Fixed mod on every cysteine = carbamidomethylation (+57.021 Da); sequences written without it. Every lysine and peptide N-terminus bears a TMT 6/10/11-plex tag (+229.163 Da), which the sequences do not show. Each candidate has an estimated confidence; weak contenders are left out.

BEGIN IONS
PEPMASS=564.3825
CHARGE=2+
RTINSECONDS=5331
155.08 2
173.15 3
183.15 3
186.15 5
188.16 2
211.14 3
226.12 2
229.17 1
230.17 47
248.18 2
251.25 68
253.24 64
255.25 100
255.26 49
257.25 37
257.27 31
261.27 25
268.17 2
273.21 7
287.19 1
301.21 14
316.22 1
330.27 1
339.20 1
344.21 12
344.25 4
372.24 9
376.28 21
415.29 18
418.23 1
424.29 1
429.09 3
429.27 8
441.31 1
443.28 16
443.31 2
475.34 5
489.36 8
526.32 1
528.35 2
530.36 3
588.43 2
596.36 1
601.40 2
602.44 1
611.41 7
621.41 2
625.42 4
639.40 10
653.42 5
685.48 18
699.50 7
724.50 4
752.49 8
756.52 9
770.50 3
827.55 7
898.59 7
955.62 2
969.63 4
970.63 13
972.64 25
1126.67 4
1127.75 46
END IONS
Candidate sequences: {"AAGPLLK": 0.90}
PTMs: only the fixed ones
Elemental formula: C47[13C]8H96N10[15N]2O12
Calculated mass: 1126.7480 Da
Error: +2.2 ppm
Backbone bonds with an ion: 6 of 6
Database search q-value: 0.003
Measured neutral mass: 1126.750 Da
Annotated peaks: cleaved tag = 230.17, p = 1127.75, y1 = 376.28, b1 = 301.21, b5 = 639.40, b2 = 372.24, y5 = 756.52, b6 = 752.49, b3 = 429.27, y2 = 489.36, a1 = 273.21, y6 = 827.55, a5 = 611.41, y4 = 699.50, a6 = 724.50, a2 = 344.25, b4 = 526.32, y3 = 602.44

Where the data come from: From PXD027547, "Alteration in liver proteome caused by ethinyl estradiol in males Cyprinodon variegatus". Sampled organism(s): Cyprinodon variegatus. The sample: run type: fraction series; material: liver; sex: male; TMT mix: 5 ethinyl estradiol 100 ng/L pools and 5 solvent control (DMSO) pools; time: 7 days exposure. Proteolytic enzyme: trypsin. MS instrument: LTQ Orbitrap Elite.